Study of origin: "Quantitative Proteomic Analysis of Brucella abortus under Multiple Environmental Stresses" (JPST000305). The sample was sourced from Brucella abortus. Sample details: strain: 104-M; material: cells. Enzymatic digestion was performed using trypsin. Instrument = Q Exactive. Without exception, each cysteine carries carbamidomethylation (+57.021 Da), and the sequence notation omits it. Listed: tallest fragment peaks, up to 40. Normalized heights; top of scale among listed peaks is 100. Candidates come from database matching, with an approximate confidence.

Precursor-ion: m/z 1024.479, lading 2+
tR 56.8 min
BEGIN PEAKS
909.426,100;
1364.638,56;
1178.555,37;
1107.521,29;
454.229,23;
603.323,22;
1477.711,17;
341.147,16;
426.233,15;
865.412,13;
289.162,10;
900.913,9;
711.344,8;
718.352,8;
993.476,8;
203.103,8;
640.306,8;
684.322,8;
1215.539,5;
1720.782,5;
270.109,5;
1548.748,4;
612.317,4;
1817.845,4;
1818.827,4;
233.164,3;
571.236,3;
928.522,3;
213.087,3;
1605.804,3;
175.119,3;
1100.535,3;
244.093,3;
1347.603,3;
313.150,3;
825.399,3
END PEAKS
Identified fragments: y1 (175.119) | y2 (289.162) | y5 (603.323) | y6 (718.352) | y7 (865.412) | y8 (993.476) | y9 (1107.521) | y10 (1178.555) | y11 (1364.638) | y12 (1477.711) | y13 (1548.748) | y14 (1605.804) | y15 (1720.782) | y16 (1817.845) | y16^2 (909.426) | b6 (571.236) | b7 (684.322) | y11-NH3 (1347.603) | y16-NH3^2 (900.913) | b2-H2O (213.087) | a2 (203.103) | int N[Deamidated]GA (244.093) | int PN[Deamidated]G (270.109) | int PN[Deamidated]GA (341.147) | int PN[Deamidated]GAI (454.229) | int PN[Deamidated]GAIW (640.306)
Best hit: TEPN[Deamidated]GAIWANQFDNTVNR
Conf.: 95%
Alternatives: none close
Modified residues: deamidation on N4
Molecular formula: C88H130N26O31
Monoisotopic mass: 2046.9395 Da
Backbone bonds with an ion: 14 of 17
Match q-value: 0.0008
Source protein: Cysteine synthase (BruAb1_1058, Q57D78)
Species: Brucella abortus
Order not shown by the fragments: T1-E2, N14-V16